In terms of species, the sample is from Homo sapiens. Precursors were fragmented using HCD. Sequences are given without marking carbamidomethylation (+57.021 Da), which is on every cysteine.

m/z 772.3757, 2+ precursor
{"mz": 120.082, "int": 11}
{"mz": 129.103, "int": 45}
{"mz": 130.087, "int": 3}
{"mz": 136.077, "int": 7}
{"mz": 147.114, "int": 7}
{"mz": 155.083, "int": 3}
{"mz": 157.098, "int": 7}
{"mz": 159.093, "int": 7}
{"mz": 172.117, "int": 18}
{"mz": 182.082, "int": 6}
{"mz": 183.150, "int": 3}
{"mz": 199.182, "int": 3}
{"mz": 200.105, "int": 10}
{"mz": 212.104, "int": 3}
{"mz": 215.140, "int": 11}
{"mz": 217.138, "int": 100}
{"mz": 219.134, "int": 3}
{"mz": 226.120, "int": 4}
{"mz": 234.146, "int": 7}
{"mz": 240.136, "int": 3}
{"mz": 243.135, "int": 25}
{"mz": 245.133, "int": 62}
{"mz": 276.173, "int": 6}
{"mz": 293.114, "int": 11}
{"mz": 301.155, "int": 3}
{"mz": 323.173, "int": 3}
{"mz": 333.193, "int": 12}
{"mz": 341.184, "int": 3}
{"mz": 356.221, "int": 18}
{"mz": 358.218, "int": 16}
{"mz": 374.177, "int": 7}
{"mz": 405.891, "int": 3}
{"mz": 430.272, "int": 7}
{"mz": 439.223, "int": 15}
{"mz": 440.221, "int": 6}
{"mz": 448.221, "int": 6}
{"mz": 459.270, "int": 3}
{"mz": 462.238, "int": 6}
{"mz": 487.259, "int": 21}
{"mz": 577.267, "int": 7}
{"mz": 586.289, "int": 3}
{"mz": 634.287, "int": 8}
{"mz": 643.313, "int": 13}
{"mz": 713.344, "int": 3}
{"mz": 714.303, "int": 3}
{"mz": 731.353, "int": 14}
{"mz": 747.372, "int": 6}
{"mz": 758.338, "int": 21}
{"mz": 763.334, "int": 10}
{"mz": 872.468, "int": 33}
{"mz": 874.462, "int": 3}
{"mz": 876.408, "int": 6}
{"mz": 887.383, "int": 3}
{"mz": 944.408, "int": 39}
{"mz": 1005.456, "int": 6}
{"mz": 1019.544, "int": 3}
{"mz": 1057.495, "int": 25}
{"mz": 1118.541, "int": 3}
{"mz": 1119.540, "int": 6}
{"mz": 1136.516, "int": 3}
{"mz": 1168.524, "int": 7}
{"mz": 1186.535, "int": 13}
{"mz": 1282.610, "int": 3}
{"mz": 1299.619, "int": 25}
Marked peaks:
182.082,y1
439.223,y3
586.289,y4
643.313,y5
758.338,y6
887.383,y7
944.408,y8
1057.495,y9
1186.535,y10
1299.619,y11
245.133,b2
358.218,b3
487.259,b4
293.114,y2-H2O
1168.524,y10-H2O
217.138,a2
459.270,a4
215.140,LE-CO internal
243.135,LE internal
276.173,FK internal
333.193,GFK internal
356.221,ILE internal
448.221,DGFK internal
462.238,GFKE internal
120.082,immonium F
136.077,immonium Y
Interpretation: MILELGEDGFKEY
Reliability: very strong
Formula: C70H106N14O23S
Calculated monoisotopic mass: 1542.7276 Da
Share of listed intensity explained: 64%
Bonds covered: 10 of 12
Protein: Mitochondrial genome maintenance exonuclease 1 (MGME1, Q9BQP7)
Protein positions: 156-168
Protein's organism: Homo sapiens
Neutral mass: 1542.737 Da